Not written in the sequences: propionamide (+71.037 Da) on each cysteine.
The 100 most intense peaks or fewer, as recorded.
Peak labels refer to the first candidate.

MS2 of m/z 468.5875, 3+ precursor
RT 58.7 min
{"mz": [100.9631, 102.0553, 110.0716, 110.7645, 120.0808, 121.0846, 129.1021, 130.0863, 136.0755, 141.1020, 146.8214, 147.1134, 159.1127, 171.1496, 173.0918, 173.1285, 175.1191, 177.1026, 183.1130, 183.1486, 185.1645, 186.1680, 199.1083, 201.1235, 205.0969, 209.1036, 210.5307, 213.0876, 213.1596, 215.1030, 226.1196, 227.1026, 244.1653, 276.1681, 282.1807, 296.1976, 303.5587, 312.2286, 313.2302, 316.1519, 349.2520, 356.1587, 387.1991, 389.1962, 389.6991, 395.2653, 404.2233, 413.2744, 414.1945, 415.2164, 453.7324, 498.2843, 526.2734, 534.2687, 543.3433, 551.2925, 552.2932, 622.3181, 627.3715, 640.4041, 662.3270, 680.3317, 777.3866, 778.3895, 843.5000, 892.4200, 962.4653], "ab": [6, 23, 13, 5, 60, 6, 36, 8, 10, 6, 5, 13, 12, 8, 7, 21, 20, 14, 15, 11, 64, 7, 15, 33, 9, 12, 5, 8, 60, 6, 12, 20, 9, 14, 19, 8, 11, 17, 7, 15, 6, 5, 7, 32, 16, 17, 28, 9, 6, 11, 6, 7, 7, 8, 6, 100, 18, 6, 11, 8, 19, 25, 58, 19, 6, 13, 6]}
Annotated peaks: y1 +R (175.1191), y2 +T (276.1681), y3 +Q (404.2233), y4 +F (551.2925), y5 +E (680.3317), y6 +P (777.3866), y6 2+ (389.1962), y7 +D (892.4200), b2 +VL (213.1596), b3 +V (312.2286), b4 +T (413.2744), b6 +VD (627.3715), y3-NH3 (387.1991), y4-NH3 (534.2687), y5-H2O (662.3270), b4-H2O (395.2653), a2 (185.1645), int. VT-CO (173.1285), int. VT-H2O (183.1130), int. PE-CO (199.1083), int. VT (201.1235), int. DP (213.0876), int. VD (215.1030), int. PE (227.1026), int. TVD (316.1519), int. VTVD (415.2164), immonium E (102.0553), immonium F (120.0808), immonium F iso1 (121.0846), a2 iso1 (186.1680), b3 iso1 (313.2302), y6 2+ iso1 (389.6991), y4 iso1 (552.2932), y6 iso1 (778.3895)
Sequence: VLVTVDPEFQTR
Chance of being right: 99%
Modified residues: none; Chemical formula: C63H102N16O20; Error: -3.5 ppm; Share of listed intensity explained: 72%; Cleavages seen: 10 of 11; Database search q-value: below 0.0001; From protein: Pyruvate kinase (PKLR, A0AAA9SCU3); Organism: Bos taurus; Order taken from the database: V1-L2

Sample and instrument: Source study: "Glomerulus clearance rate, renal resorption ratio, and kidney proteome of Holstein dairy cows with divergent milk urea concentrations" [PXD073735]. The analysed material came from Bos taurus. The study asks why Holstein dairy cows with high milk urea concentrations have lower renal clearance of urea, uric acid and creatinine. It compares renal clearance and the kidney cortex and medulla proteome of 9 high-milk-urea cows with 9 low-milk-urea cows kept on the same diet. The sample: strain: German Holstein; material: kidney cortex and medulla; medium: total mixed ration, 15% crude protein. Digestion was done with trypsin. The data come from Q Exactive HF.